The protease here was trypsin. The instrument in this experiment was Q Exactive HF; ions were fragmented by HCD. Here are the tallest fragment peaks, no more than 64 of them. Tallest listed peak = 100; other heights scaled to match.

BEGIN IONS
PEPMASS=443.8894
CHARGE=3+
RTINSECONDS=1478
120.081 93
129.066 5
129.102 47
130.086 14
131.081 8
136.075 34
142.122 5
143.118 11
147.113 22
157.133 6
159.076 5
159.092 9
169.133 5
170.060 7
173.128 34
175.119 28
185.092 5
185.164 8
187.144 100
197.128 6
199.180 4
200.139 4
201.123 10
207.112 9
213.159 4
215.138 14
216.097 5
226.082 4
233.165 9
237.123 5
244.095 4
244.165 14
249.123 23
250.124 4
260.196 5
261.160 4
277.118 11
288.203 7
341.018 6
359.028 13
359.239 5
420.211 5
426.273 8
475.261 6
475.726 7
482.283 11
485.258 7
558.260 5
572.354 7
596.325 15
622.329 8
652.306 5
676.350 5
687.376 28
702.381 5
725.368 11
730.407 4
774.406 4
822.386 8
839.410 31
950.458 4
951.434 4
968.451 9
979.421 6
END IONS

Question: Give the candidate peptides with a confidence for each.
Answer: TLFENENGHIR
Confidence in the match: confident, 99%

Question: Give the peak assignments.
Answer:
- 120.08: imm(F)
- 175.12: y1
- 187.14: a2
- 197.13: b2-H2O
- 215.14: b2
- 233.17: LF-CO internal
- 249.12: FE-CO internal
- 261.16: LF internal
- 277.12: FE internal
- 288.20: y2
- 420.21: y7^2+
- 475.73: y8-H2O^2+
- 482.28: y4
- 558.26: y9^2+
- 596.33: y5
- 725.37: y6
- 822.39: y7-NH3
- 839.41: y7
- 951.43: y8-NH3
- 968.45: y8

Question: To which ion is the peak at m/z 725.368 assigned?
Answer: What appears at m/z 725.368 is y6, namely the last 6 residues (ENGHIR), charge 1+.

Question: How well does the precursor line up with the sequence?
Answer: A theoretical m/z of 443.8897 puts the error at -0.7 ppm.